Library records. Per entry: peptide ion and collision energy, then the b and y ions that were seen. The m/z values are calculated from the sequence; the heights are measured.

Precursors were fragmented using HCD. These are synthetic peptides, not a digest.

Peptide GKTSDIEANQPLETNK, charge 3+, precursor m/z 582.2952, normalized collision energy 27
147.113	2	y1
186.124	7	b2
261.156	3	y2
287.171	1	b3
301.661	1	b6^2
351.195	27	y6^2
362.203	9	y3
366.182	3	b7^2
374.203	2	b4
401.701	2	b8^2
415.224	1	y7^2
458.722	6	b9^2
472.246	1	y8^2
489.230	8	b5
491.246	12	y4
507.764	1	y9^2
522.751	8	b10^2
571.278	1	b11^2
572.286	1	y10^2
602.314	13	b6
604.330	13	y5
692.341	1	b13^2
701.383	100	y6
731.357	18	b7
799.886	1	b15^2
802.394	14	b8
829.441	3	y7
916.437	10	b9
943.484	5	y8
1014.521	2	y9
1044.496	7	b10
1143.564	1	y10

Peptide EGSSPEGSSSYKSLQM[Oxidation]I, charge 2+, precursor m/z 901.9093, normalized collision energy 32
187.071	10	b2
274.103	16	b3
279.137	77	y2
361.135	14	b4
407.196	19	y3
458.188	15	b5
520.280	3	y4
587.231	8	b6
607.312	9	y5
721.845	100	y13^2
731.284	6	b8
735.407	34	y6
765.361	10	y14^2
836.362	25	b16^2
837.388	4	y16^2
898.470	17	y7
905.348	3	b10
985.502	24	y8
1072.534	31	y9
1159.566	20	y10
1216.588	54	y11
1283.539	4	b13
1345.630	14	y12
1396.623	8	b14
1442.683	35	y13
1524.681	4	b15

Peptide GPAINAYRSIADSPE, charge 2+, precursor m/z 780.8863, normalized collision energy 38
148.060	3	y1
155.081	32	b2
226.119	42	b3
245.113	100	y2
332.145	8	y3
339.203	2	b4
422.227	1	b8^2
453.246	1	b5
465.743	1	b9^2
524.283	1	b6
687.346	1	b7
707.360	1	b14^2
843.447	3	b8
874.427	3	y8
930.479	3	b9
1037.490	4	y9
1043.563	2	b10
1108.527	5	y10
1114.600	3	b11
1222.570	14	y11
1229.627	29	b12
1316.659	5	b13
1335.654	4	y12
1406.691	3	y13

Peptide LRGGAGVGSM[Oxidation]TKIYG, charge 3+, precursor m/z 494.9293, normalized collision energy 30
239.103	67	y2
455.272	11	b5
480.282	16	y4
512.294	100	b6
566.301	22	b12^2
581.329	21	y5
611.362	49	b7
622.843	69	b13^2
668.384	33	b8
728.365	13	y6
815.397	8	y7
872.418	13	y8
902.451	13	b10
1003.499	14	b11

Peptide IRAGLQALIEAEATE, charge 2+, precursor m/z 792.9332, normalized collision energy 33
148.060	78	y1
249.108	100	y2
320.145	14	y3
355.719	29	b7^2
412.261	50	b8^2
468.803	43	b9^2
533.324	42	b10^2
568.843	13	b11^2
633.364	13	b12^2
639.394	19	b6
710.431	40	b7
823.515	90	b8
936.599	70	b9
1065.641	65	b10
1136.679	43	b11
1265.721	63	b12
1336.758	46	b13